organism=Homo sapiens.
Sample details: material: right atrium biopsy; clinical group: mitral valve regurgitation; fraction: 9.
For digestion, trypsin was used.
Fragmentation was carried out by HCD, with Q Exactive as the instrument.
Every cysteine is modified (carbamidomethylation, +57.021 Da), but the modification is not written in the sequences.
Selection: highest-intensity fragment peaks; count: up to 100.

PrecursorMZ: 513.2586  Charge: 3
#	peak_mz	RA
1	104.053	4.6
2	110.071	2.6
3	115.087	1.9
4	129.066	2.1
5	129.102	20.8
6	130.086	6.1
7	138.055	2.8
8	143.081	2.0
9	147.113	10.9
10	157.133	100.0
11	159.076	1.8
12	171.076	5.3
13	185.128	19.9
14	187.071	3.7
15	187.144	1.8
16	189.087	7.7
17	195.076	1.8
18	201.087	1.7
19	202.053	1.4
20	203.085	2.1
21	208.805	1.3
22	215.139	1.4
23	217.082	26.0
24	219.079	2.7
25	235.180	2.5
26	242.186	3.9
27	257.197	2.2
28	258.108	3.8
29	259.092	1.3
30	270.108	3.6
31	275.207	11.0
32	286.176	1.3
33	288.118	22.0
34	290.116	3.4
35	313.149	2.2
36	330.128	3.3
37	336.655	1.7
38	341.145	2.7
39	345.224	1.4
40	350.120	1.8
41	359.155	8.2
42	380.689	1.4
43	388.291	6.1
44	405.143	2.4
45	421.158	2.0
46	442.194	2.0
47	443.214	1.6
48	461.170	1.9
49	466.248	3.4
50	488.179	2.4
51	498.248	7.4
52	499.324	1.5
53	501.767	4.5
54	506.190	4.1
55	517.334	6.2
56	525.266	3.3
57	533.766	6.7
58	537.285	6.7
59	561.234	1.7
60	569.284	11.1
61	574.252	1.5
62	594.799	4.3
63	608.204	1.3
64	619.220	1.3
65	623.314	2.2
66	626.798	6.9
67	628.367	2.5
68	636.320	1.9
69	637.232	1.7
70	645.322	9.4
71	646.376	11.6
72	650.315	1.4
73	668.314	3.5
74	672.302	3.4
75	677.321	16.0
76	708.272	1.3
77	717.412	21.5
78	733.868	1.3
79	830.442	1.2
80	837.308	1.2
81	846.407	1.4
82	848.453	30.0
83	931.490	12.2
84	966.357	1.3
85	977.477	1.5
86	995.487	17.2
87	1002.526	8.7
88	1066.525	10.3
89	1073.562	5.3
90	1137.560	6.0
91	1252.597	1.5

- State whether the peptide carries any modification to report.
  Yes, the peptide is modified: oxidation on M7.

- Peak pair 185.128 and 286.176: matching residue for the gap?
  For a gap of 101.048, the match is threonine (T), with residue mass 101.048.

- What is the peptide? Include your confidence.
  AITDAAM(ox)MAEELKK, 99%

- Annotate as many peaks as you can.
  104.05 is M immonium, 115.09 is int(AA-CO), 129.10 is y1-H2O+, 130.09 is y1-NH3+, 143.08 is int(AA), 147.11 is y1+, 157.13 is a2+, 159.08 is int(DA-CO), 185.13 is b2+, 187.07 is int(DA), 187.14 is int(IT-CO), 189.09 is int(TD-CO), 201.09 is int(AE), 203.09 is int(MA), 215.14 is int(IT), 217.08 is int(TD), 219.08 is int(AM(ox)), 242.19 is int(LK), 257.20 is y2-H2O+, 258.11 is int(DAA), 259.09 is int(EE), 270.11 is int(TDA-H2O), 275.21 is y2+, 286.18 is b3+, 288.12 is int(TDA), 290.12 is int(AAM(ox)), 330.13 is int(AEE), 350.12 is int(AM(ox)M), 359.16 is int(TDAA), 388.29 is y3+, 405.14 is int(DAAM(ox)), 421.16 is int(AAM(ox)M), 443.21 is int(AEEL), 461.17 is int(MAEE), 466.25 is y8-CH4SO++, 498.25 is y8++, 499.32 is y4-H2O+, 501.77 is y9-CH4SO++, 517.33 is y4+, 525.27 is b6-H2O+, 533.77 is y9++, 537.29 is y10-CH4SO++, 569.28 is y10++, 594.80 is y11-CH4SO++, 626.80 is y11++, 628.37 is y5-H2O+, 645.32 is y12-CH4SO++, 646.38 is y5+, 668.31 is y12-H2O++, 672.30 is b7-H2O+, 677.32 is y12++, 717.41 is y6+, 733.87 is y13++, 830.44 is y7-H2O+, 848.45 is y7+, 931.49 is y8-CH4SO+, 977.48 is y8-H2O+, 995.49 is y8+, 1002.53 is y9-CH4SO+, 1066.53 is y9+, 1073.56 is y10-CH4SO+, 1137.56 is y10+, 1252.60 is y11+

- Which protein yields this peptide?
  Myosin-2 (MYH2, Q9UKX2), residues 1764 to 1777; number of other genes with the same peptide: 8.

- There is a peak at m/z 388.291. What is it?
  The ion y3+ gives the peak at m/z 388.291; it corresponds to the last 3 residues (LKK), charge 1+.